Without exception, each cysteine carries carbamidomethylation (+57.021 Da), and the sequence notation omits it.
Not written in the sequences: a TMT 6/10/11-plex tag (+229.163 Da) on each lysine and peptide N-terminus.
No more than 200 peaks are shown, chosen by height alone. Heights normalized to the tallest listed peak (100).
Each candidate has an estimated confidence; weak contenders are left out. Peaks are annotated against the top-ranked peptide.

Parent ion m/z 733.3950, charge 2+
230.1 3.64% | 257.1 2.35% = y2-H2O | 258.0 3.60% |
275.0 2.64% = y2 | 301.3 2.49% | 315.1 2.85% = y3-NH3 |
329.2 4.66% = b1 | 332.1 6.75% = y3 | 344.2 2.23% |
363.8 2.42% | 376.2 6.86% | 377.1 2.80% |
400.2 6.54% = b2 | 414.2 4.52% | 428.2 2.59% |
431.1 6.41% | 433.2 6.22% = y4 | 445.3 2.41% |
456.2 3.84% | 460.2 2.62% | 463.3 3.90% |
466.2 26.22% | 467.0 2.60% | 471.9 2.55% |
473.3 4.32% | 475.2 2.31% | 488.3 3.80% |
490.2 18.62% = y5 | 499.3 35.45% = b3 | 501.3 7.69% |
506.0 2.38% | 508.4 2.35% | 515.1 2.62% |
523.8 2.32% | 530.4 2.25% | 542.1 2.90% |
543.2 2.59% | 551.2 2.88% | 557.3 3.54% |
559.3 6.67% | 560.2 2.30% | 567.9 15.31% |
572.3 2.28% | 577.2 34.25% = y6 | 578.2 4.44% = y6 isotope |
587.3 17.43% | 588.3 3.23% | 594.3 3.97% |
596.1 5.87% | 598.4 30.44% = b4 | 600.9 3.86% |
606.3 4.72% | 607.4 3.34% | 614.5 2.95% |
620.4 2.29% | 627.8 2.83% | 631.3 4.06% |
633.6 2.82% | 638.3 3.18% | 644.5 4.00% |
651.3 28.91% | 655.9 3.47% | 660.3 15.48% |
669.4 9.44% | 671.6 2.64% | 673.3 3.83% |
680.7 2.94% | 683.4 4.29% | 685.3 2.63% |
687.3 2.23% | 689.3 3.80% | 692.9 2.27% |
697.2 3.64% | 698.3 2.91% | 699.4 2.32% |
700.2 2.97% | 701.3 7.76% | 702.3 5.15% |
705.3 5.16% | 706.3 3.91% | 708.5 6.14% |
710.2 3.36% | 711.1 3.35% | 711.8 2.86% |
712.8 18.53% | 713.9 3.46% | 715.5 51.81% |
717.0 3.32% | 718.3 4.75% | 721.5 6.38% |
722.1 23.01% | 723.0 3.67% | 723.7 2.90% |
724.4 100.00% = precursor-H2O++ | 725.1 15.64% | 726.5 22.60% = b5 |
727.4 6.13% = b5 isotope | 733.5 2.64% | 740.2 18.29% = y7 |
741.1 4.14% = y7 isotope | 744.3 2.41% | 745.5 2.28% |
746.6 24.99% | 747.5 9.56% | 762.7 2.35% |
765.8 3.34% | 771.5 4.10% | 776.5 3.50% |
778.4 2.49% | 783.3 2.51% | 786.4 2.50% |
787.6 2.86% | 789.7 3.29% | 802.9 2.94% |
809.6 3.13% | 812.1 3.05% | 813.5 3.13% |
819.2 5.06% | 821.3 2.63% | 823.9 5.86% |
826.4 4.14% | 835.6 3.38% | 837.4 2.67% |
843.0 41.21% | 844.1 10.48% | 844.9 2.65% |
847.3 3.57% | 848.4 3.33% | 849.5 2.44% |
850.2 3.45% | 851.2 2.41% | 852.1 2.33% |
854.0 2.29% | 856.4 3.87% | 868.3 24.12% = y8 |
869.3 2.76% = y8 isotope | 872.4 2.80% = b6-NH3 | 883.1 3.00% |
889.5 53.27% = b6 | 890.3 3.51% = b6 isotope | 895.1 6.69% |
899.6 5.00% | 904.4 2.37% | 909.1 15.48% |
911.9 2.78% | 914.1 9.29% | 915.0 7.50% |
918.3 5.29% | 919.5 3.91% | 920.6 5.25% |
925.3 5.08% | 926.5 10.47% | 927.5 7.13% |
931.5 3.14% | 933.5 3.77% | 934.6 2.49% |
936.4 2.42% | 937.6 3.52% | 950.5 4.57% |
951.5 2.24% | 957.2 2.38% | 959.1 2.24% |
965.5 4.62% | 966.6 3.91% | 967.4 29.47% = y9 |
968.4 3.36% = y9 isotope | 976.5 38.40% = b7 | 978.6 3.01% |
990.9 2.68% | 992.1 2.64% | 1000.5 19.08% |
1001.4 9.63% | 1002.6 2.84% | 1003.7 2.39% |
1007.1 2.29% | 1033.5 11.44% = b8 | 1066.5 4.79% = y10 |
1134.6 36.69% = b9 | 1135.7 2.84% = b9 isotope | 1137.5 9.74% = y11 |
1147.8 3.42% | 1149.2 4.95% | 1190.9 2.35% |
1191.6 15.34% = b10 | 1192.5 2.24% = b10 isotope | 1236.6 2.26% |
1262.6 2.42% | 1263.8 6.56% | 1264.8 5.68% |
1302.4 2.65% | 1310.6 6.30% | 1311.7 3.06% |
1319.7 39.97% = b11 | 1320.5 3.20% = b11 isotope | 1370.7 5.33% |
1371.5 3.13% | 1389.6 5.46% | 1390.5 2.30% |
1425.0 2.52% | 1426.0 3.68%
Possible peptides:
1. VAVVQYSGTGQQ - 0.99
Precursor error: -1.4 ppm
Explained intensity: 40%
Bond coverage: 11 of 11
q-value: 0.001
From protein: Collagen alpha-1(VI) chain (COL6A1, P12109)
Neutral mass: 1464.775 Da
Cleavage: one end was not made by the enzyme
Order not shown by the fragments: none

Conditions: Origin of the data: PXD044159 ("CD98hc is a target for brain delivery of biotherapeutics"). The sample originates from Homo sapiens. The study engineers an Fc-based transport vehicle binding CD98hc (SLC3A2) to carry antibodies across the blood-brain barrier, and characterises its kinetics and biodistribution in knock-in mice and cynomolgus monkeys. These runs are TMT-multiplexed proteomics of isolated brain vessels (capillaries), likely used to profile membrane transporter targets such as CD98hc at the blood-brain barrier. The runs are two TMT sets, each split into 8 high-pH fractions. Protein cleavage by trypsin. Data were collected with CID fragmentation on Orbitrap Fusion. Fragment m/z values are accurate only to about 0.5.